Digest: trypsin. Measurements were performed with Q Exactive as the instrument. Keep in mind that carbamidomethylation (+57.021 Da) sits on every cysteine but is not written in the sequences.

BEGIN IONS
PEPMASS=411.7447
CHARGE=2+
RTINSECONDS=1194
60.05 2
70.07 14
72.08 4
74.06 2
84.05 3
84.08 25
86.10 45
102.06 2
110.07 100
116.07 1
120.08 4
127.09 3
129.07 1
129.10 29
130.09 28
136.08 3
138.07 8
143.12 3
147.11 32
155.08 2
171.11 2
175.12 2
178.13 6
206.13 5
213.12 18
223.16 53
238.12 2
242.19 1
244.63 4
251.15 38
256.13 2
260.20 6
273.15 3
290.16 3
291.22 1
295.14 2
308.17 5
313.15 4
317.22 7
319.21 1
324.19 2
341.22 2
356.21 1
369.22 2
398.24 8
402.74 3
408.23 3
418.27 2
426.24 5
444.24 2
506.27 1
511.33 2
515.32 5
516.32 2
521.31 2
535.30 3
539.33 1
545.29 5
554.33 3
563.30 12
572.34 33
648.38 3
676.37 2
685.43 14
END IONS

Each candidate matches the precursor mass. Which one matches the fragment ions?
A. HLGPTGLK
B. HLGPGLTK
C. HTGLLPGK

A, HLGPTGLK. b and y ions matched: 12 for A, 8 for B and 3 for C.

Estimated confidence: confident, 99%
Interpreted peaks: {"147.11": "y1+ +K", "260.20": "y2+ +L", "317.22": "y3+ +G", "418.27": "y4+ +T", "515.32": "y5+ +P", "572.34": "y6+ +G", "685.43": "y7+ +L", "251.15": "b2+ +HL", "308.17": "b3+ +G", "506.27": "b5+ +PT", "563.30": "b6+ +G", "676.37": "b7+ +L", "129.10": "y1-H2O+", "130.09": "y1-NH3+", "242.19": "y2-H2O+", "554.33": "y6-H2O+", "290.16": "b3-H2O+", "244.63": "b5-H2O++", "545.29": "b6-H2O+", "273.15": "b6-H2O++", "223.16": "a2+", "535.30": "a6+", "648.38": "a7+", "402.74": "precursor-H2O++", "127.09": "internal GP-CO", "143.12": "internal LG-CO", "155.08": "internal GP", "171.11": "internal LG", "238.12": "internal GPT-H2O", "256.13": "internal GPT", "313.15": "internal GPTG", "369.22": "internal LGPT", "70.07": "Imm-P", "74.06": "Imm-T", "84.08": "Imm-K-NH3", "86.10": "Imm-L/I", "110.07": "Imm-H"}